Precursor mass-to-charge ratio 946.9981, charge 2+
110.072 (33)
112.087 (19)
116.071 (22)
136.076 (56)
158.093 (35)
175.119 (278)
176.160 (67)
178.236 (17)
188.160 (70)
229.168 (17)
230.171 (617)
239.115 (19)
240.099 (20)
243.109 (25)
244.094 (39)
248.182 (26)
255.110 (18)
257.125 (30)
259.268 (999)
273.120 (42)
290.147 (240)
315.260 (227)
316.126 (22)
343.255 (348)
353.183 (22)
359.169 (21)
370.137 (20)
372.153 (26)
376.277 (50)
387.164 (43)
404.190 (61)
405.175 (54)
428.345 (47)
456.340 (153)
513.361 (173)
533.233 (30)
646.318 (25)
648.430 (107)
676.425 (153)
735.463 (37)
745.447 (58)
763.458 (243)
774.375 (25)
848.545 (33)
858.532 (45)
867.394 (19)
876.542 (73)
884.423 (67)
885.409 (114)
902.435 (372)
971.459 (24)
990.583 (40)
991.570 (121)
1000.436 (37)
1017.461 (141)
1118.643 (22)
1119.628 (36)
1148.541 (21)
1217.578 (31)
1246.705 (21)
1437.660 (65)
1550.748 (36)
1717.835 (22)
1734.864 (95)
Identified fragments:
  175.119 y1+
  290.147 y2+
  404.190 y3+
  533.233 y4+
  646.318 y5+
  774.375 y6+
  902.435 y7+
  1017.461 y8+
  1217.578 y10+
  1437.660 y12+
  1550.748 y13+
  343.255 b1+
  456.340 b2+
  513.361 b3+
  676.425 b4+
  763.458 b5+
  876.542 b6+
  991.570 b7+
  1119.628 b8+
  158.093 y1-NH3+
  273.120 y2-NH3+
  387.164 y3-NH3+
  884.423 y7-H2O+
  885.409 y7-NH3+
  1000.436 y8-NH3+
  745.447 b5-H2O+
  858.532 b6-H2O+
  315.260 a1+
  428.345 a2+
  648.430 a4+
  735.463 a5+
  848.545 a6+
  244.094 N(deam)Q internal
  257.125 QQ internal
  372.153 N(deam)QQ internal
  112.087 R-NH3 immonium
  136.076 Y immonium
  230.171 cleaved tag
Call: (tmt)-LLGYSIN(deam)QQIENDR
Confidence: 99%
Modifications: a TMT 6/10/11-plex tag on the N-terminus and deamidation on N7
Monoisotopic mass: 1891.9842 Da
Precursor mass error: -1.4 ppm
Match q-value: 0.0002
Taxon: Bacillus subtilis
Observed mass: 1891.982 Da
Stretches of unproven order: none

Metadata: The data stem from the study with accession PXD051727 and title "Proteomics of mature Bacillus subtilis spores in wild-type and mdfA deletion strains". Source species: Bacillus subtilis PY79. Experimental condition: strain: PY79; material: mature spores; extract: high pH reversed-phase peptide fraction; fraction: 3. Digest: trypsin. The experiment used Orbitrap Fusion as its mass spectrometer.